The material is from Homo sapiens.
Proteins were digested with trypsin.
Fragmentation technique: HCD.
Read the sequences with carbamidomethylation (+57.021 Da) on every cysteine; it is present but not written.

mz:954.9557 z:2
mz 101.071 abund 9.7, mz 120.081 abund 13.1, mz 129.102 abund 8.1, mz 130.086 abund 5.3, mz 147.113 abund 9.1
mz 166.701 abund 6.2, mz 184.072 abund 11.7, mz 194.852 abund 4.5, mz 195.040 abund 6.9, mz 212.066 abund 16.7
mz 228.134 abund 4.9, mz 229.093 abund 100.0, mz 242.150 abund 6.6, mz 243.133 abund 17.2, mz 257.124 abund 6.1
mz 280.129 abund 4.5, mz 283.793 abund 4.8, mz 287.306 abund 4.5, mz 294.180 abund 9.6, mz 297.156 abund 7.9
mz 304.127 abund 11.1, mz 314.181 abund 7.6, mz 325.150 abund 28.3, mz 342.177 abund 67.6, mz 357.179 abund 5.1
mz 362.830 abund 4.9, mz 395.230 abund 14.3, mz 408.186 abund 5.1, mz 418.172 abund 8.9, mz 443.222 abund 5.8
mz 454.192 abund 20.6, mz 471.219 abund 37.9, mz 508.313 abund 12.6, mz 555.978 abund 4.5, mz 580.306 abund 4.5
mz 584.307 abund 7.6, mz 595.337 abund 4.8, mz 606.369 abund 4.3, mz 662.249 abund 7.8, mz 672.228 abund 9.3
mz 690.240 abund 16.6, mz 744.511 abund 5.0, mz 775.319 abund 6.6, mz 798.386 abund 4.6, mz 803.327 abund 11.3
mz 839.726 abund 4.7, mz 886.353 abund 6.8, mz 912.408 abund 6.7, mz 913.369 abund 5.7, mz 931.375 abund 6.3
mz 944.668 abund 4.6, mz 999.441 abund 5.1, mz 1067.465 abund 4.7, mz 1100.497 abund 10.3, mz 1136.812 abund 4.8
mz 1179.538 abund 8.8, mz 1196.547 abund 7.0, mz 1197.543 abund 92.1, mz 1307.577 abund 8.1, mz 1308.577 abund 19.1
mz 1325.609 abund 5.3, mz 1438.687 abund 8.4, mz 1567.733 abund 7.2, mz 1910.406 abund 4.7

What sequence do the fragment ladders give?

For the precursor at m/z 954.9557 in charge state 2+, the neutral mass is 1907.897 Da.

In the y series, reading runs from the C-terminus and begins at water plus a proton (19.018):
y1 147.113: +128.095 = K
y2 294.180: +147.067 = F
y3 395.230: +101.050 = T
y4 508.313: +113.083 = L/I
y 912.408: +404.095 = a stretch that the mass alone does not identify
y 999.441: +87.033 = S
y 1100.497: +101.056 = T
y 1197.543: +97.046 = P
y 1325.609: +128.066 = Q
y 1438.687: +113.078 = L/I
y 1567.733: +129.046 = E
Delta (MH+ - last y): 341.17 = a stretch that the mass alone does not identify

b series (read from the N-terminus; start 1.007, a proton):
b2 229.093: +228.086 = tentatively M + P, or N + N, order unknown
b3 342.177: +113.084 = L/I
b4 471.219: +129.042 = E
b5 584.307: +113.088 = L/I

Sequence with mass gaps: [228.086 Da]LELQPTS[404.095 Da]LTFK. I and L are not distinguished.

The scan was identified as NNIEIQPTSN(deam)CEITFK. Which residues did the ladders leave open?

228.086 = NN (calculated 228.086)
404.095 = N(deam)C(cam)E (calculated 404.100)
Its calculated mass is 1907.893 Da, and the precursor gives 1907.897.

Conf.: 99%
Peak labels:
imm Q: 101.071
imm F: 120.081
y1-H2O+: 129.102
y1-NH3+: 130.086
y1+: 147.113
b2-NH3+: 212.066
NI internal: 228.134
b2+: 229.093
IQ internal: 242.150
IE internal: 243.133
y2+: 294.180
a3+: 314.181
b3-NH3+: 325.150
b3+: 342.177
NIE internal: 357.179
y3+: 395.230
a4+: 443.222
b4-NH3+: 454.192
b4+: 471.219
y4+: 508.313
b5+: 584.307
PTSN(deam)CE internal: 690.240
y7+: 912.408
y8+: 999.441
y9+: 1100.497
y10-H2O+: 1179.538
y10+: 1197.543
y11-NH3+: 1308.577
y11+: 1325.609
y12+: 1438.687
y13+: 1567.733